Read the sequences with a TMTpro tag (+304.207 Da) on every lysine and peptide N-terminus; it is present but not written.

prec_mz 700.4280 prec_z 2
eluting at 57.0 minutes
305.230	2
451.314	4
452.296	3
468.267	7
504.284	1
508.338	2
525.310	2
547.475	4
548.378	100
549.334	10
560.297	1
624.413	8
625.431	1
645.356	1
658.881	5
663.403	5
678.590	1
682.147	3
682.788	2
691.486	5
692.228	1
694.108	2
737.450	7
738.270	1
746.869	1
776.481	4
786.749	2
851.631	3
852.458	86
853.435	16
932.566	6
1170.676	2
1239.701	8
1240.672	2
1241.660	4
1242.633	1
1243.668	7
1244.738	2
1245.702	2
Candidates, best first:
1. YGVIDPK (confidence 99%)
Chemical formula: C53[13C]14H108N10[15N]4O17; Monoisotopic mass: 1398.8368 Da; Error: +3.3 ppm; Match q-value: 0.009; Measured neutral mass: 1398.841 Da
Marked peaks: 451.314 [y1], 468.267 [b1], 525.310 [b2], 548.378 [y2], 663.403 [y3], 737.450 [b4], 776.481 [y4], 852.458 [b5], 932.566 [y6]

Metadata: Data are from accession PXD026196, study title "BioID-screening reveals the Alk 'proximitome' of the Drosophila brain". The sample was obtained from Drosophila melanogaster. Recorded for this sample: material: larval brain; extract: streptavidin pull-down of biotinylated proteins. The peptides come from proteins digested with trypsin. Fragmentation: CID; instrument: Orbitrap Fusion Lumos.